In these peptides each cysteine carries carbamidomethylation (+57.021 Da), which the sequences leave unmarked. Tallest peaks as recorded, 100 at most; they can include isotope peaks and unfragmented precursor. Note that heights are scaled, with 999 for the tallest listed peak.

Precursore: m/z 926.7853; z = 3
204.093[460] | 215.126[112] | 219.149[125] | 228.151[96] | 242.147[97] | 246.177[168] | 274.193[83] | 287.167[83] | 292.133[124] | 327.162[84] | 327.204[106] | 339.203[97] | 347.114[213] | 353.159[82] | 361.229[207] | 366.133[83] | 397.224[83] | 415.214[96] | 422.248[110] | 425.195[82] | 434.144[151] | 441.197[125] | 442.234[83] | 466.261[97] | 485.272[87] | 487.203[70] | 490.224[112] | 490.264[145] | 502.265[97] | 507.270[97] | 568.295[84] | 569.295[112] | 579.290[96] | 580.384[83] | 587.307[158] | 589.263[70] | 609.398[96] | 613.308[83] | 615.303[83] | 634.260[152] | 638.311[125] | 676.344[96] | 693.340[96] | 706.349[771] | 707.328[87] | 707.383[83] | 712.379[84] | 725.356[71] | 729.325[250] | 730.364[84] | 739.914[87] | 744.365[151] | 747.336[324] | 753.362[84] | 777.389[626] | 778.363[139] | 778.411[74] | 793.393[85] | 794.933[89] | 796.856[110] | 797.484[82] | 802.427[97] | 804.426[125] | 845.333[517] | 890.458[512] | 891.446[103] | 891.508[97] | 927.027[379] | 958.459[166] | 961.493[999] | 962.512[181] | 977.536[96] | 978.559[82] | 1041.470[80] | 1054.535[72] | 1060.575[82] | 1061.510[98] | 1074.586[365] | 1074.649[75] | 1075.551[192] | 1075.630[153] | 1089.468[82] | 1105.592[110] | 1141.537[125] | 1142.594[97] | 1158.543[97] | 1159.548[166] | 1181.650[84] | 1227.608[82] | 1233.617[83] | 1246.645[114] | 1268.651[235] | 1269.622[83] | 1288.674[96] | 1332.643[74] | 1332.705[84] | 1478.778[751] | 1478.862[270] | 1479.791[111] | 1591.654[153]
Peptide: TALETACPNTVSCADILAIASEESVR
ID confidence: firm
PTMs: only the fixed ones
Molecular formula: C114H192N32O44S2
Precursor error: +4.6 ppm
Taxon: Corchorus olitorius
Peaks accounted for: 274.193 y2+, 361.229 y3+, 397.224 b4-H2O+, 415.214 b4+, 490.264 y4+, 569.295 b6-H2O+, 587.307 b6+, 706.349 y6+, 729.325 b7-H2O+, 747.336 b7+, 777.389 y7+, 890.458 y8+, 891.446 y8+ 13C, 958.459 b9+, 961.493 y9+, 962.512 y9+ 13C, 1041.470 b10-H2O+, 1074.586 y10+, 1141.537 b11-NH3+, 1158.543 b11+, 1227.608 b12-H2O+, 1591.654 b15+

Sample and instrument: Source organism: Corchorus olitorius. Sample conditions: strain: O-4; material: seedling. Digestion of the proteins employed trypsin. Data acquired on TripleTOF 6600.